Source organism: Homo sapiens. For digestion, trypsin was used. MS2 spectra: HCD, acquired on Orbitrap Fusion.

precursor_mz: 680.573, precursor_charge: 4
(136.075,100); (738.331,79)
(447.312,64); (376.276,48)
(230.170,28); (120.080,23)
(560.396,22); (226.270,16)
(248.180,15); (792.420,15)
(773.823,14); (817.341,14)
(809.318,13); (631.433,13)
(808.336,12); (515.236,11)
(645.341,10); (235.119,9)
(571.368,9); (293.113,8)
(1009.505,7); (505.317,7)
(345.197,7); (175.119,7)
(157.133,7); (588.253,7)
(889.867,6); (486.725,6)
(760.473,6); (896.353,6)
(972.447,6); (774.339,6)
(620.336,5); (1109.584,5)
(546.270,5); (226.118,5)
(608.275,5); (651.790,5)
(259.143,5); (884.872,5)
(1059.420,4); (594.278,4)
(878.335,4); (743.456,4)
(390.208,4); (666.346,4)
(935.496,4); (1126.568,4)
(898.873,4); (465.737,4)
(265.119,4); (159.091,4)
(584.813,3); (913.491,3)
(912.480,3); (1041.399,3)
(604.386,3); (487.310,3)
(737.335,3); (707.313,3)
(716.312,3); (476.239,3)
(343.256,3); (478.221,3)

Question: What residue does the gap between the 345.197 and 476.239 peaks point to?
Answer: Observed difference: 131.042. Matching residue: methionine (M). Residue mass: 131.040.

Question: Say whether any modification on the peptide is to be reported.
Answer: Yes, report a TMT 6/10/11-plex tag on the N-terminus and a TMT 6/10/11-plex tag on K19.

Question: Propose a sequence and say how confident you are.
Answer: (tmt)-DMFDPHGWSEDSYYEALAK(tmt) - 0.99

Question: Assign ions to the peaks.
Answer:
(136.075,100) Imm-Y; (738.331,79) b4
(447.312,64) y2; (376.276,48) y1
(230.170,28) cleaved tag; (120.080,23) Imm-F
(560.396,22) y3; (226.270,16) unknown
(248.180,15) unknown; (792.420,15) unknown
(773.823,14) b11^2+; (817.341,14) b12^2+
(809.318,13) unknown; (631.433,13) y4
(808.336,12) b12-H2O^2+; (515.236,11) b7^2+
(645.341,10) unknown; (235.119,9) PH internal
(571.368,9) unknown; (293.113,8) YE internal
(1009.505,7) unknown; (505.317,7) unknown
(345.197,7) b1; (175.119,7) unknown
(157.133,7) unknown; (588.253,7) unknown
(889.867,6) b13-H2O^2+; (486.725,6) b6^2+
(760.473,6) y5; (896.353,6) unknown
(972.447,6) b6; (774.339,6) unknown
(620.336,5) unknown; (1109.584,5) unknown
(546.270,5) unknown; (226.118,5) unknown
(608.275,5) b8^2+; (651.790,5) b9^2+
(259.143,5) unknown; (884.872,5) unknown
(1059.420,4) unknown; (594.278,4) unknown
(878.335,4) unknown; (743.456,4) y5-NH3
(390.208,4) unknown; (666.346,4) unknown
(935.496,4) unknown; (1126.568,4) unknown
(898.873,4) b13^2+; (465.737,4) unknown
(265.119,4) YE-CO internal; (159.091,4) Imm-W
(584.813,3) unknown; (913.491,3) unknown
(912.480,3) unknown; (1041.399,3) unknown
(604.386,3) unknown; (487.310,3) unknown
(737.335,3) unknown; (707.313,3) b10-H2O^2+
(716.312,3) b10^2+; (476.239,3) b2
(343.256,3) unknown; (478.221,3) PHGW internal